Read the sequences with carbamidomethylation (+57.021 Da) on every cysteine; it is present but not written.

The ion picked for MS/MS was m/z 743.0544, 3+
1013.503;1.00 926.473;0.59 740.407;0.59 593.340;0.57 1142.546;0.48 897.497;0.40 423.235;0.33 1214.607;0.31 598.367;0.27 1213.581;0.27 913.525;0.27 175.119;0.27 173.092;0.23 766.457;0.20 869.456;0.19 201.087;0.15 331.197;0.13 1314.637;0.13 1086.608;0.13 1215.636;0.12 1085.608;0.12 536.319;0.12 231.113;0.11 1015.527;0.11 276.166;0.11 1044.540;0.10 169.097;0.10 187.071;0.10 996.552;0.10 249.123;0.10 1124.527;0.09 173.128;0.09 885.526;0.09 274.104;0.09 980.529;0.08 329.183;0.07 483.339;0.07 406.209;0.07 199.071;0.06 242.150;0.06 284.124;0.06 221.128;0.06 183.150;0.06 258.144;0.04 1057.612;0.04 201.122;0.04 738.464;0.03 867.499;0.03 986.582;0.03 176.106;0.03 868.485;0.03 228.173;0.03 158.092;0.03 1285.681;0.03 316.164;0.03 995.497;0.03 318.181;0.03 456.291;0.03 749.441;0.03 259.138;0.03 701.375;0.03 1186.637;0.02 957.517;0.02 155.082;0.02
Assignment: KVVRDPAFTAESGEFGIFTR, probability 99%
Modifications: none | Chemical formula: C101H155N27O30 | Mass error: -0.9 ppm | Backbone bonds with an ion: 16 of 19 | Neutral mass: 2226.141 Da | Residues whose order the peaks leave open: K1-V2, V3-R4, P6-A7
Fragment assignments:
| m/z | ion |
|---|---|
| 1013.503 | y9 |
| 926.473 | y8 |
| 740.407 | y6 |
| 593.340 | y5 |
| 1142.546 | y10 |
| 423.235 | y3 |
| 598.367 | b5 |
| 1213.581 | y11 |
| 913.525 | b8 |
| 175.119 | y1 |
| 173.092 | int TA |
| 766.457 | b7 |
| 869.456 | y7 |
| 201.087 | int AE |
| 1314.637 | y12 |
| 1086.608 | b10 isotope |
| 1085.608 | b10 |
| 536.319 | y4 |
| 231.113 | int FT-H2O |
| 276.166 | y2 |
| 169.097 | int PA |
| 187.071 | int GE |
| 249.123 | int FT |
| 1124.527 | y10-H2O |
| 885.526 | a8 |
| 274.104 | int ESG |
| 483.339 | b4 |
| 406.209 | y3-NH3 |
| 284.124 | int DPA |
| 221.128 | int FT-CO |
| 1057.612 | a10 |
| 738.464 | a7 |
| 228.173 | b2 |
| 158.092 | y1-NH3 |
| 316.164 | int PAF |
| 995.497 | y9-H2O |
| 318.181 | int FGI |
| 259.138 | y2-NH3 |
| 155.082 | int TA-H2O |

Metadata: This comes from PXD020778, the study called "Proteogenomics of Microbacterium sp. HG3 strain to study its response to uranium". The sample originates from Microbacterium sp. Experimental condition: strain: HG3. Digestion of the proteins employed trypsin. Acquired on Q Exactive HF.